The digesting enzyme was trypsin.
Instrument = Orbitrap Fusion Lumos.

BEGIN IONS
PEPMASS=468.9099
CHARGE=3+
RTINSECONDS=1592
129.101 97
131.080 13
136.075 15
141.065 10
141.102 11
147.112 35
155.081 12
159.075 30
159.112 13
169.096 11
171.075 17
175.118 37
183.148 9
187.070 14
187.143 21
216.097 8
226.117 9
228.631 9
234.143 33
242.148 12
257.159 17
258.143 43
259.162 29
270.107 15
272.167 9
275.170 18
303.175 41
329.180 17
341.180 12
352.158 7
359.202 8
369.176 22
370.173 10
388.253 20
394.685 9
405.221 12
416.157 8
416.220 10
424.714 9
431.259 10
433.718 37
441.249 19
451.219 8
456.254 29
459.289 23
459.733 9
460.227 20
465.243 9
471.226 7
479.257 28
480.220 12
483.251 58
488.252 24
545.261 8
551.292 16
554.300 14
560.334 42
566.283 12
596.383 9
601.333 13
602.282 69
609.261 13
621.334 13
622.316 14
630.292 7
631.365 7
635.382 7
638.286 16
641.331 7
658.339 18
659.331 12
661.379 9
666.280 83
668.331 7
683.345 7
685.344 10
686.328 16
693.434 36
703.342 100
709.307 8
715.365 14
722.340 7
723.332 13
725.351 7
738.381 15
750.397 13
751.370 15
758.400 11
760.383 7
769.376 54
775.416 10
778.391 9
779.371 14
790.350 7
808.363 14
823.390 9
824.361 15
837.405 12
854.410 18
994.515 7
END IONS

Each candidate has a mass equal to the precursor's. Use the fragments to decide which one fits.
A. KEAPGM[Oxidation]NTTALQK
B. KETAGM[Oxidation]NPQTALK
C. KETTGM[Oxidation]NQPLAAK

KEAPGM[Oxidation]NTTALQK, choice A. Per candidate, the matched b and y ions number 11 for A, 5 for B and 2 for C.

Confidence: confident, 99%
What each peak is:
147.112 → y1
275.170 → y2
388.253 → y3
459.289 → y4
560.334 → y5
661.379 → y6
775.416 → y7
258.143 → b2
329.180 → b3
483.251 → b5
630.292 → b6
129.101 → y1-H2O
257.159 → y2-H2O
758.400 → y7-NH3
465.243 → b5-H2O